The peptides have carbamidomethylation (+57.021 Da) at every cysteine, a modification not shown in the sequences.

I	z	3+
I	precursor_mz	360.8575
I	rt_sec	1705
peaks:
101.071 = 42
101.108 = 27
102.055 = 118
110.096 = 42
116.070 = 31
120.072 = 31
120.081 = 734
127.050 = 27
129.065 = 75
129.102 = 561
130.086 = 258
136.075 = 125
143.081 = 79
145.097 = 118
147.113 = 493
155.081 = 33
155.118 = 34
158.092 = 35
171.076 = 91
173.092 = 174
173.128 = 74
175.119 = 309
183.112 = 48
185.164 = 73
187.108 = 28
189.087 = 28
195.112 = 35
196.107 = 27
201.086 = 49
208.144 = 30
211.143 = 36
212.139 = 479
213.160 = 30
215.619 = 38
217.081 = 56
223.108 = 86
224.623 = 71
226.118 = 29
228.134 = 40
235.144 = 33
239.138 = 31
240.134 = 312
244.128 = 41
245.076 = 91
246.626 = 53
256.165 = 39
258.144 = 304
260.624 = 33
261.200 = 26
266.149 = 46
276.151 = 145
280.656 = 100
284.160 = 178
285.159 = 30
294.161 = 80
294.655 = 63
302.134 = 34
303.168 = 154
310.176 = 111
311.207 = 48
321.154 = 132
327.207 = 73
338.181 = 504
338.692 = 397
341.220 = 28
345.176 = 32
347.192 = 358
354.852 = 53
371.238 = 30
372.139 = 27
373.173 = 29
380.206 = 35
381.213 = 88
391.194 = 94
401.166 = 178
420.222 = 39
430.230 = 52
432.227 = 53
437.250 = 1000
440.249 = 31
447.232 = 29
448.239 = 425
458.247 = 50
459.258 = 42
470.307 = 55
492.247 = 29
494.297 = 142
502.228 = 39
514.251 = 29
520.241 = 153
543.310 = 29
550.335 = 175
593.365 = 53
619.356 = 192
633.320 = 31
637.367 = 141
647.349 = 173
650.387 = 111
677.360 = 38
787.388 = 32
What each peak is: 147.113 is y1 +K, 276.151 is y2 +E, 347.192 is y3 +A, 448.239 is y4 +T, 224.623 is y4++, 391.194 is b3 +FKD, 520.241 is b4 +E, 260.624 is b4++, 633.320 is b5 +L, 129.102 is y1-H2O, 130.086 is y1-NH3, 258.144 is y2-H2O, 430.230 is y4-H2O, 215.619 is y4-H2O++, 543.310 is y5-H2O, 458.247 is y8-H2O++, 502.228 is b4-H2O, 787.388 is b7-H2O, 492.247 is a4, 354.852 is parent-H2O+++, 302.134 is internal-TAE, 373.173 is internal-KDE, 101.108 is K immonium, 102.055 is E immonium, 120.081 is F immonium
Likeliest peptide: FKDELTAEK (0.99)
PTMs: none
Molecular formula: C48H77N11O17
Monoisotopic mass: 1079.5499 Da
Intensity explained: 35%
Residues whose order the peaks leave open: F1-D3

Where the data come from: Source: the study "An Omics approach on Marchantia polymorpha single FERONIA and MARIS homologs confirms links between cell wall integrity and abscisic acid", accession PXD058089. The sample derives from Marchantia polymorpha. Experimental condition: run type: fraction series; material: thallus with rhizoids; pooled conditions: Tak-1, Tak-2, Mpfer-1, Mpmri-1; extract: strong cation exchange fractionation; fraction: SCX fraction 7. Cleaved with trypsin. Instrument and fragmentation method: Q Exactive Plus, HCD.